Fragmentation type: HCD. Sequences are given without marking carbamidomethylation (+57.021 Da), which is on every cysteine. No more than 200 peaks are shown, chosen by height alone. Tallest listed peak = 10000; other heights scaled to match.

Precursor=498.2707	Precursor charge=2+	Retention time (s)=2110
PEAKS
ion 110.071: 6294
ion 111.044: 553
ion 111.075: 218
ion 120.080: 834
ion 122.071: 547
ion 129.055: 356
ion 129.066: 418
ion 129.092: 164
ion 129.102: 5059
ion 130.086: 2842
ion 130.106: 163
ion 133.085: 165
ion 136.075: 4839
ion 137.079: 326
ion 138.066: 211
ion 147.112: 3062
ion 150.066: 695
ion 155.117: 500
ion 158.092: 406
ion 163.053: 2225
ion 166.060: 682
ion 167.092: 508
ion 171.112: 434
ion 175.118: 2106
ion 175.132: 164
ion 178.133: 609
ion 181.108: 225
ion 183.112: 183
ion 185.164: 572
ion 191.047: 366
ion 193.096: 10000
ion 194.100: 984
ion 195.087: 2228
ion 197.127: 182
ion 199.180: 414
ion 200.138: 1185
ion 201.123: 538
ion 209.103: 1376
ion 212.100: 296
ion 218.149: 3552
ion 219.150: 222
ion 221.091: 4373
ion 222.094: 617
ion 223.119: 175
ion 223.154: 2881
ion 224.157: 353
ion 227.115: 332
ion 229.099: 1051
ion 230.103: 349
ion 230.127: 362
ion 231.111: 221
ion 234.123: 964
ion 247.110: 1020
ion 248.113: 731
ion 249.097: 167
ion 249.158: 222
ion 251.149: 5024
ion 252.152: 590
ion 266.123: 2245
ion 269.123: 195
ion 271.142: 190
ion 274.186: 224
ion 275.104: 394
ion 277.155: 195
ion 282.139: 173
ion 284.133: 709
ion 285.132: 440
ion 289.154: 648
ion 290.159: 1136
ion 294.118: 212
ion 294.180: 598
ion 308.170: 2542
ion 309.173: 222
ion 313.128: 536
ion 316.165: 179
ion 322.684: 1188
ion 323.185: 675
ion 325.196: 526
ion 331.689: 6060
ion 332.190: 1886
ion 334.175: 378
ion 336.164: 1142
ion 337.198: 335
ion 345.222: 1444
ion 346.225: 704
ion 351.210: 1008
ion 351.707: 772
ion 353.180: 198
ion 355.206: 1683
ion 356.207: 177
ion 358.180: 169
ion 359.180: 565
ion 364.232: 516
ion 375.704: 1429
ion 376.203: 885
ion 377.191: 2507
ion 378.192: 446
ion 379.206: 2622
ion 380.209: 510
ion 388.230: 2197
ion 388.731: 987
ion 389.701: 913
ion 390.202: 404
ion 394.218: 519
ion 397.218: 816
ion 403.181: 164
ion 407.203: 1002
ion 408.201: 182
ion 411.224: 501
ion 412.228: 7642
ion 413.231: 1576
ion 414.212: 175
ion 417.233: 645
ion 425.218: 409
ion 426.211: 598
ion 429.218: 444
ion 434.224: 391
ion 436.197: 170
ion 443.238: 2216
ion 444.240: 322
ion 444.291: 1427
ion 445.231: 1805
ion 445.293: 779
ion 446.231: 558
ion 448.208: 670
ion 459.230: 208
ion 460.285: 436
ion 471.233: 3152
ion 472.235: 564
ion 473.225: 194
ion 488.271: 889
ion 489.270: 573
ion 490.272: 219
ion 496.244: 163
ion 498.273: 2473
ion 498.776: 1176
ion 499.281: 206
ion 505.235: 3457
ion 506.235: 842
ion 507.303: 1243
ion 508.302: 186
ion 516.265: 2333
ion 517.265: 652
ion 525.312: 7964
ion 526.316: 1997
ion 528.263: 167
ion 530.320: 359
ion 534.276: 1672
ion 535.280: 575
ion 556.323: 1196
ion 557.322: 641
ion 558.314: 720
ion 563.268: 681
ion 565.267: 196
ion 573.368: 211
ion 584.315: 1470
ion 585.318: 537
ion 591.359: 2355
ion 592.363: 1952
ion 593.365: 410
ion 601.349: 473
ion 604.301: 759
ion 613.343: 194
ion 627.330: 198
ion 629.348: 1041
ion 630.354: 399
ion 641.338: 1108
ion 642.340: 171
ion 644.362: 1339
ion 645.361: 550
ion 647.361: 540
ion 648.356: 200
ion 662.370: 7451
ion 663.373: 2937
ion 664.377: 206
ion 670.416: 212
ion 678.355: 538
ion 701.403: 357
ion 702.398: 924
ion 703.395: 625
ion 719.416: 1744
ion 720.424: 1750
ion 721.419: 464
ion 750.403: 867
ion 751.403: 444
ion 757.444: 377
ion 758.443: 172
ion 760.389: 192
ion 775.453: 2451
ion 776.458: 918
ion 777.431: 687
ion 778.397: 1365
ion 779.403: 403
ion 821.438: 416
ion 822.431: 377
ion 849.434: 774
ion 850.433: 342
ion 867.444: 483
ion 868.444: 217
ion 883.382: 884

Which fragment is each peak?
y1	147.112
y2	218.149
y3	355.206
y4	412.228
y5	525.312
y6	662.370
y6(2+)	331.689
y7	775.453
y7(2+)	388.230
b2	221.091
b3	334.175
b4	471.233
b5	584.315
b6	641.338
b7	778.397
b7(2+)	389.701
b8	849.434
b8(2+)	425.218
y1-H2O	129.102
y1-NH3	130.086
y2-H2O	200.138
y2-NH3	201.123
y3-H2O	337.198
y4-H2O	394.218
b3-H2O	316.165
b4-H2O(2+)	227.115
b7-H2O	760.389
a2	193.096
a4	443.238
a5	556.323
a6	613.343
a7	750.403
a8	821.438
precursor(2+)	498.273
internal GH-CO	167.092
internal IG	171.112
internal HA-CO	181.108
internal GH	195.087
internal HA	209.103
internal LH-CO	223.154
internal YL-CO	249.158
internal LH	251.149
internal GHA	266.123
internal YL	277.155
internal HIG	308.170
internal LHI	364.232
internal IGHA	379.206
internal YLH	414.212
internal HIGH	445.231
imm(H)	110.071
imm(Y)	136.075
imm(H)+i	111.075
y1-H2O+i	130.106
imm(Y)+i	137.079
a2+i	194.100
y2+i	219.150
b2+i	222.094
internal LH-CO+i	224.157
internal LH+i	252.152
internal HIG+i	309.173
y6(2+)+i	332.190
y3+i	356.207
internal IGHA+i	380.209
y7(2+)+i	388.731
b7(2+)+i	390.202
y4+i	413.231
a4+i	444.240
internal HIGH+i	446.231
b4+i	472.235
precursor(2+)+i	498.776
precursor(2+)+2i	499.281
y5+i	526.316
a5+i	557.322
b5+i	585.318
b6+i	642.340
y6+i	663.373
y6+2i	664.377
a7+i	751.403
y7+i	776.458
b7+i	779.403
b8+i	850.433

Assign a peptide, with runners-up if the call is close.
GYLHIGHAK
Probability: 0.99

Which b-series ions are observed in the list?
b2, b3, b4, b5, b6, b7 and b8.

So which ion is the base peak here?
Peak m/z 193.096 -> a2: the first 2 residues (GY), charge 1+, minus CO.

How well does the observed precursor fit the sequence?
The m/z should be 498.2747 in theory, so the error is -8.0 ppm.

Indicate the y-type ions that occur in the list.
y1, y2, y3, y4, y5, y6 and y7.